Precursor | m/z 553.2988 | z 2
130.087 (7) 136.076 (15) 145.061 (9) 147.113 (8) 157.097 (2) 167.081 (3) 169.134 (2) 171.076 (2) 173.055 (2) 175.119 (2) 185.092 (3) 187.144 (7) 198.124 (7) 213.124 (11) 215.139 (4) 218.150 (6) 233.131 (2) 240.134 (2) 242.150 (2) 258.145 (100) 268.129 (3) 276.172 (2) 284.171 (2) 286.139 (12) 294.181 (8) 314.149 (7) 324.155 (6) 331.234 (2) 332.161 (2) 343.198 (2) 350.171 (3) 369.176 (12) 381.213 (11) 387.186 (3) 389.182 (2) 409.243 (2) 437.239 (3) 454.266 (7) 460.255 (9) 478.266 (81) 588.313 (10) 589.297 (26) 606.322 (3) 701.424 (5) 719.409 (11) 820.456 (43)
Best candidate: (+57.02)-DLTIQPSFK
Reliability: highly likely, 85%
Mods: carbamidomethylation on the N-terminus; Chemical formula: C50H80N12O16; Calculated monoisotopic mass: 1104.5815 Da; Error: +1.4 ppm; Matched intensity: 83%; Cleavages seen: 8 of 8; Measured neutral mass: 1104.583 Da
Peak assignments: 130.087 y1-NH3, 145.061 a1, 147.113 y1, 157.097 int. PS-CO, 167.081 int. PS-H2O, 173.055 b1, 185.092 int. PS, 187.144 int. LT-CO, 215.139 int. LT, 242.150 int. IQ, 258.145 a2, 268.129 b2-H2O, 276.172 y2-H2O, 286.139 b2, 294.181 y2, 314.149 int. PSF-H2O, 332.161 int. PSF, 343.198 int. TIQ, 369.176 b3-H2O, 381.213 y3, 387.186 b3, 460.255 y4-H2O, 478.266 y4, 588.313 y5-H2O, 589.297 y5-NH3, 606.322 y5, 719.409 y6, 820.456 y7

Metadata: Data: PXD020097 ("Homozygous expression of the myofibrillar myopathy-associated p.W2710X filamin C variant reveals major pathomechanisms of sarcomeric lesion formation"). Species: Mus musculus. The sample: material: soleus muscle fiber sarcoplasm, laser-microdissected; extract: tryptic digest. The proteins underwent trypsin digestion. Instrument = Q Exactive.